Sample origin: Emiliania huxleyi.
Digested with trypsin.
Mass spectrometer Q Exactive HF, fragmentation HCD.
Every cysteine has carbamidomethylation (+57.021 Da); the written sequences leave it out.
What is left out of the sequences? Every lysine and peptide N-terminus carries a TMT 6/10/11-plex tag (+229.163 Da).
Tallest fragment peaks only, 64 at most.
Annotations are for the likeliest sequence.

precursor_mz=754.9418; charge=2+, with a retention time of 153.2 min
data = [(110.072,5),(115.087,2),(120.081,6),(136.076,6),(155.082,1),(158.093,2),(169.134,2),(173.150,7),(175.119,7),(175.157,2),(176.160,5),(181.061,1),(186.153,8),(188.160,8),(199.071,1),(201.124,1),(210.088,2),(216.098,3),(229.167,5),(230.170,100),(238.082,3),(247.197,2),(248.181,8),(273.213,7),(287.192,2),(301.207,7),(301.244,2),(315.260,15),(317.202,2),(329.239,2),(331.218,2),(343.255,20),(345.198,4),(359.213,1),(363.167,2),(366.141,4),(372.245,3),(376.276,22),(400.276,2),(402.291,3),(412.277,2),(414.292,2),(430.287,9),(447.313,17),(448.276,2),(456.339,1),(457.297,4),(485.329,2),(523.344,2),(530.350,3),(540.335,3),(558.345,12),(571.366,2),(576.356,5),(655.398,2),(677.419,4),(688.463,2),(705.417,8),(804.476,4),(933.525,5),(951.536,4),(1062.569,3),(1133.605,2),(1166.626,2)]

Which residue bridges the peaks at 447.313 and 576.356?
The gap comes to 129.043. The residue that fits is glutamate (E), residue mass 129.043.

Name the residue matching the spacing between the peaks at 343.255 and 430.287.
The step is 87.032; serine (S) has residue mass 87.032 and matches it.

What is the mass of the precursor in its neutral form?
Result 1507.869 Da; calc: (m/z − 1.00728) × 2.

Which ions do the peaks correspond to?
{"y1 +K": 376.276, "y2 +A": 447.313, "y3 +E": 576.356, "y6 +FVE": 951.536, "y8 +SQ": 1166.626, "b1 +L": 343.255, "b2 +S": 430.287, "b3 +Q": 558.345, "b4 +F": 705.417, "b5 +V": 804.476, "b6 +E": 933.525, "b7 +E": 1062.569, "b8 +A": 1133.605, "b2-H2O": 412.277, "b3-H2O": 540.335, "a1": 315.260, "a2": 402.291, "a3": 530.350, "a4": 677.419, "SQF internal": 363.167, "immonium F": 120.081, "cleaved tag": 230.170}

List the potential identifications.
LSQFVEEAK
ID confidence: 0.99

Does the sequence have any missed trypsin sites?
Missed cleavages: none.

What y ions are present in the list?
y1, y2, y3, y6 and y8.